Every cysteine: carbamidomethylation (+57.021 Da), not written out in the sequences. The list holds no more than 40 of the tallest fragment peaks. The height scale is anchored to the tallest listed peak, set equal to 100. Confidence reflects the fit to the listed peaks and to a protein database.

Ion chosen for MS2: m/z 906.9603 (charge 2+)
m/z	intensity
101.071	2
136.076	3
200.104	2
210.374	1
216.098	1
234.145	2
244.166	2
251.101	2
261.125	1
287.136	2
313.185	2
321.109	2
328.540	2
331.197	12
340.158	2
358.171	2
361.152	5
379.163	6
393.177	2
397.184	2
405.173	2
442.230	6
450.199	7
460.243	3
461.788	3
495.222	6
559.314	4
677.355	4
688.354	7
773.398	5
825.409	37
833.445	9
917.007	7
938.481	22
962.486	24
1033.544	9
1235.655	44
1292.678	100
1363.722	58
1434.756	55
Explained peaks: 234.15 (y2 +SK) | 331.20 (y3 +P) | 460.24 (y4 +E) | 559.31 (y5 +V) | 688.35 (y6 +E) | 825.41 (y7 +H) | 938.48 (y8 +I) | 1235.66 (y11 +PSL) | 1292.68 (y12 +G) | 1363.72 (y13 +A) | 1434.76 (y14 +A) | 251.10 (b2 +YS) | 379.16 (b3 +Q) | 450.20 (b4 +A) | 677.36 (b13²⁺) | 313.19 (y3-H2O) | 442.23 (y4-H2O) | 773.40 (y15-NH3²⁺) | 361.15 (b3-H2O) | 200.10 (int QA) | 216.10 (int SQ) | 287.14 (int SQA) | 358.17 (int SQAA) | 495.22 (int HEVE) | 101.07 (imm Q) | 136.08 (imm Y)
Putative IDs:
  YSQAAGPSLIHEVEPSK (99%)
Calculated monoisotopic mass: 1811.9054 Da | Cleavages seen: 12 of 16 | Stretches of unproven order: Y1-S2, P7-L9, S16-K17

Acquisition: This one is from Chlamydomonas reinhardtii. Experimental condition: material: cells, membrane-enriched pellet; treatment: UV-B; time: 16 h; medium: High Salt Medium. The digestion used trypsin. Analysis was carried out on Q Exactive HF.